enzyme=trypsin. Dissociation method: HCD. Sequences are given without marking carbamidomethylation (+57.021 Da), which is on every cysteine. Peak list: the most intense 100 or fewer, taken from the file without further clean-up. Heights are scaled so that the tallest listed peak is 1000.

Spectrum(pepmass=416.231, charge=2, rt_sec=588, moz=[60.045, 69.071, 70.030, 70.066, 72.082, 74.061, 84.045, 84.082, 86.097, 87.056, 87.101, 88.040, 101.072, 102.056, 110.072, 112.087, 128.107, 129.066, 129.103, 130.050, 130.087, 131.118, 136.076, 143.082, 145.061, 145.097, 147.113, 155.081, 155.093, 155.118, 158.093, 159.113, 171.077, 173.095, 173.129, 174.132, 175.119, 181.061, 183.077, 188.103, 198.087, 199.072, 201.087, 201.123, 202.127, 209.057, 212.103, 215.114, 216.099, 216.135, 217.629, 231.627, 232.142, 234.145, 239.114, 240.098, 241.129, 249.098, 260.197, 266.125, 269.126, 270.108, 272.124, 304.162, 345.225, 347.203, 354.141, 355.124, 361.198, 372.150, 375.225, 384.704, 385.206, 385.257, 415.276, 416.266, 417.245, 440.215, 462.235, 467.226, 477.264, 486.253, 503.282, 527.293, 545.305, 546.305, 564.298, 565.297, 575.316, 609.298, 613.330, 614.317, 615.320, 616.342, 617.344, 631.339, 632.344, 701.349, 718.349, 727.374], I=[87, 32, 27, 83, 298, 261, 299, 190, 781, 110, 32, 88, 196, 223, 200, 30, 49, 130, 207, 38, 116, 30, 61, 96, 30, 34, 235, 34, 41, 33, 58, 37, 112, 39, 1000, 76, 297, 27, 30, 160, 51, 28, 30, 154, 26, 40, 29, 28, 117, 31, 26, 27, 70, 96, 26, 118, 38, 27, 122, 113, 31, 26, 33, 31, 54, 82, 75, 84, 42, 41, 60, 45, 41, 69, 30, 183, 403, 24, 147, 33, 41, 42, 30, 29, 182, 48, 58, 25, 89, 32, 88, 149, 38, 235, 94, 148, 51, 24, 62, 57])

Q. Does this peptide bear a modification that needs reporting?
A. None.

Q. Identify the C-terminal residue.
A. Lysine, i.e. K.

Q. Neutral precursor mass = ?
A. That works out to 830.447 Da: (m/z − 1.00728) × 2.

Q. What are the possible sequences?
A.
* TVQQDIK: 90%

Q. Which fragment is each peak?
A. y1 147.113; y2 260.197; y3 375.225; y4 503.282; y5 631.339; b2 201.123; y1-H2O 129.103; y1-NH3 130.087; y4-NH3 486.253; y5-H2O 613.330; y5-NH3 614.317; b4-NH3 440.215; a1 74.061; a2 173.129; internal QQD 372.150; immonium V 72.082; immonium Q-NH3 84.045; immonium K-NH3 84.082; immonium L/I 86.097; immonium D 88.040; immonium Q 101.072; immonium L/I isotope 87.101; a2 isotope 174.132; b2 isotope 202.127; y5-NH3 isotope 615.320; y5 isotope 632.344

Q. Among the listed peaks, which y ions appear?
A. y1, y2, y3, y4 and y5.

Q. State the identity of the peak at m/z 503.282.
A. Peak at m/z 503.282, assigned y4: the last 4 residues (QDIK), charge 1+.

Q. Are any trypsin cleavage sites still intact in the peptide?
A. No, none.